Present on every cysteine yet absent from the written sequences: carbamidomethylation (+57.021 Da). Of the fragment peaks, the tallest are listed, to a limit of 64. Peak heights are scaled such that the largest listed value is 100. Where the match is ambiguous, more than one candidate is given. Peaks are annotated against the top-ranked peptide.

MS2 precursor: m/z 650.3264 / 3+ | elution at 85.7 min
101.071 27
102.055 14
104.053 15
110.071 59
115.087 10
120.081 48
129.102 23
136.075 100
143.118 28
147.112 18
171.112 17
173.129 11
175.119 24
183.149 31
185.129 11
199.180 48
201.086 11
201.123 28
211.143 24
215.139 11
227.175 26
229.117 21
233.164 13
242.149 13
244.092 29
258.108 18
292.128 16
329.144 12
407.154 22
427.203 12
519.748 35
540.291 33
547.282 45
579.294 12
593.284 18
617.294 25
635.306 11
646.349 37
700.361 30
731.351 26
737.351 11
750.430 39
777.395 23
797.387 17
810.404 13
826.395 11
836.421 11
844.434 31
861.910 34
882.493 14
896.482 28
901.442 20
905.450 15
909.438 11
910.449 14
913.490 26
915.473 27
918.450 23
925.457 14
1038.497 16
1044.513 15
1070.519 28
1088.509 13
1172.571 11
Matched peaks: {"175.119": "y1+", "547.282": "y5+", "646.349": "y6+", "777.395": "y7+", "905.450": "y8+", "731.351": "b7+", "844.434": "b8+", "915.473": "b9+", "1044.513": "b10+", "1172.571": "b11+", "1088.509": "y10-NH3+", "101.071": "Imm-Q", "102.055": "Imm-E", "104.053": "Imm-M"}
Top hit: RISEMGGLAEQMVGESVR, probability 90%
Monoisotopic mass: 1947.9506 Da
Precursor error: +3.5 ppm
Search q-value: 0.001
Neutral mass: 1947.957 Da
Order not fixed by the main ion series: R1-G7, G14-V17

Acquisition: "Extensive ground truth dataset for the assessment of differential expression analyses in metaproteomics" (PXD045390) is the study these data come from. Digestion was done with trypsin. Mass spectrometer: Orbitrap Exploris 480. Fragmentation method: HCD.